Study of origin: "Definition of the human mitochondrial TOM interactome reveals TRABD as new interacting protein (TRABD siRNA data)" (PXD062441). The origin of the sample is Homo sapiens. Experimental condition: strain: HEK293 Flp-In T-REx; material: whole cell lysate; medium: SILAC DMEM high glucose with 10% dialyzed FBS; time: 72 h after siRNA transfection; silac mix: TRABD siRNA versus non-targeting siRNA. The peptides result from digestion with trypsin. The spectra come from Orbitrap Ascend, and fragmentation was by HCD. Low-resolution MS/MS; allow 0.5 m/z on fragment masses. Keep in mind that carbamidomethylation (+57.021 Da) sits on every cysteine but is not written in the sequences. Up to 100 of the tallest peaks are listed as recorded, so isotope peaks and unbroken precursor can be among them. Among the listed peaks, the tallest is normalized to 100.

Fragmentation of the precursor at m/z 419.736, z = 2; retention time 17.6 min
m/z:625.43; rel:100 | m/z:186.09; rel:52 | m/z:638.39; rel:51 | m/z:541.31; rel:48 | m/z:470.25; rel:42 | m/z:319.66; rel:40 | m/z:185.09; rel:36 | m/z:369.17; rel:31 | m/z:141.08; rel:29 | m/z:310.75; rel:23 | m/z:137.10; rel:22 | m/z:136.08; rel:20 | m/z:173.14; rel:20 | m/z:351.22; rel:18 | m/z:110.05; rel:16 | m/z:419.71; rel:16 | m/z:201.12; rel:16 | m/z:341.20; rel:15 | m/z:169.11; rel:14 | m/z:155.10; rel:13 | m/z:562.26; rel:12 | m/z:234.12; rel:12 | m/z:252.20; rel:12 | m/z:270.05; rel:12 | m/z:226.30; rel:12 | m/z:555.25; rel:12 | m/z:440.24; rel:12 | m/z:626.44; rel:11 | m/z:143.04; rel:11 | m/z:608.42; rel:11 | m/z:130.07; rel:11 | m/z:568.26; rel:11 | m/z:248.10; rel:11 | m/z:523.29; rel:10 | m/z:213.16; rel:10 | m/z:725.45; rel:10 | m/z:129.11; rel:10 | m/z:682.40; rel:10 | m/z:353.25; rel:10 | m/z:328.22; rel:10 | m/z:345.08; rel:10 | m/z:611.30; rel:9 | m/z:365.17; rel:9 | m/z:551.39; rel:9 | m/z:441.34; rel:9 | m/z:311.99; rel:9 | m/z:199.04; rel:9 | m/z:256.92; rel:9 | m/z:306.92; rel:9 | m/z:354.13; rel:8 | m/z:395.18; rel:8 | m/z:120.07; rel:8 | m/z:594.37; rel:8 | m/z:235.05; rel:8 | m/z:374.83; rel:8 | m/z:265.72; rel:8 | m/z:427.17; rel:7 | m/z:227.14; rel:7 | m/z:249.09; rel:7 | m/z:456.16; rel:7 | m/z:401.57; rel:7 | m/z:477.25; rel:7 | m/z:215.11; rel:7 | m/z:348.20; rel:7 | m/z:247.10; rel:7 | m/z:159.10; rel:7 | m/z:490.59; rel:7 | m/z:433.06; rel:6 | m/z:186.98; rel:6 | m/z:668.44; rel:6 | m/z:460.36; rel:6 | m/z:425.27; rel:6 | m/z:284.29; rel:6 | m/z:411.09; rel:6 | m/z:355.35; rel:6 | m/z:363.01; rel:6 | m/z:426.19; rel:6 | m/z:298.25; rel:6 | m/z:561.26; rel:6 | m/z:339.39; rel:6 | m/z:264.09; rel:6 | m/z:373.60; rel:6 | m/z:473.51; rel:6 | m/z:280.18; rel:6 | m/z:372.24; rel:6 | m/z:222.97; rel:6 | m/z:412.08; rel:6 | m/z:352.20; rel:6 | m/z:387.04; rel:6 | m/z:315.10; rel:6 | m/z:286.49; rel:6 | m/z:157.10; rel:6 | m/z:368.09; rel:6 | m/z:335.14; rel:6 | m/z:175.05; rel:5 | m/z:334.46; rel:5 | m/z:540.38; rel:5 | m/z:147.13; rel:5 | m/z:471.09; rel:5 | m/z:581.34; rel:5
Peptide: LSPATPSR[Label:13C(6)15N(4)] (99%)
Theoretical neutral mass: 837.4584 Da; Bond coverage: 5 of 7; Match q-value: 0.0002; From protein: ATPase MORC2 (MORC2, Q9Y6X9); Taxon: Homo sapiens
Fragment assignments: y1 = 185.09 | y4 = 470.25 | y5 = 541.31 | y6 = 638.39 | y6^2 = 319.66 | y7 = 725.45 | b2 = 201.12 | b3 = 298.25 | y5-H2O = 523.29 | b3-H2O = 280.18 | a2 = 173.14 | b4-H2O or y3-H2O = 351.22 | y3 or b4 = 369.17 | y4+i = 471.09